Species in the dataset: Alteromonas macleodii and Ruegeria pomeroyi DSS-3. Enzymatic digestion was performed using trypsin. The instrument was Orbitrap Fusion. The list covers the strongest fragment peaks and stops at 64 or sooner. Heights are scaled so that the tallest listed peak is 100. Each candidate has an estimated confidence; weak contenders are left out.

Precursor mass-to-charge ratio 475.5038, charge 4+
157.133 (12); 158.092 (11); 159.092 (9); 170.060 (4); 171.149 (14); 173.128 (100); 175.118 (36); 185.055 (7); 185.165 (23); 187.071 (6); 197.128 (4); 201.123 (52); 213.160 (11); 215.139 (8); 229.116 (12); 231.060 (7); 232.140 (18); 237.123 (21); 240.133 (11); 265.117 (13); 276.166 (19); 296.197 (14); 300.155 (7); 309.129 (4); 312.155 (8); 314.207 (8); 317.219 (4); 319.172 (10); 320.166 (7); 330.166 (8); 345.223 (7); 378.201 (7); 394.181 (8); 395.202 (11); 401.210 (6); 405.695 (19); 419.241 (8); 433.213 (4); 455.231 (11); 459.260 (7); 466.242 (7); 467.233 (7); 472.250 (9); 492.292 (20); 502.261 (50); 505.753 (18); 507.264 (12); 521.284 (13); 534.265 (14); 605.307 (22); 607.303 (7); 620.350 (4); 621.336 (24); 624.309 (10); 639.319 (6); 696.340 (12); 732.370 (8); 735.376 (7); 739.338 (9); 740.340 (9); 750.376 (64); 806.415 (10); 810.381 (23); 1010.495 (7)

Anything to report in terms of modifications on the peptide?
No modification to report.

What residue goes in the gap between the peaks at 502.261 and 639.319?
A residue mass of 137.059, that of histidine (H), matches the observed gap of 137.058.

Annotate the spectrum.
y1 (175.118) | y2 (276.166) | y4 (502.261) | y5 (639.319) | y5++ (320.166) | y6 (696.340) | y7 (810.381) | y7++ (405.695) | y8++ (455.231) | y9 (1010.495) | y9++ (505.753) | b2 (213.160) | b3 (314.207) | y1-NH3 (158.092) | b3-H2O (296.197) | b4-H2O (459.260) | a2 (185.165) | int(IAD) (300.155) | int(NGH) (309.129) | int(DIT-H2O) (312.155) | int(DIT) (330.166) | int(LTY) (378.201)

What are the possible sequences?
VLTYIADITVNGHPETR, probability 99%
Looks chimeric with: VVGTVLLDGTAYGR, charge 3, m/z 474.26; its peaks: y2 (232.140) | y3 (395.202) | y4 (466.242) | y6 (624.309) | y7 (739.338)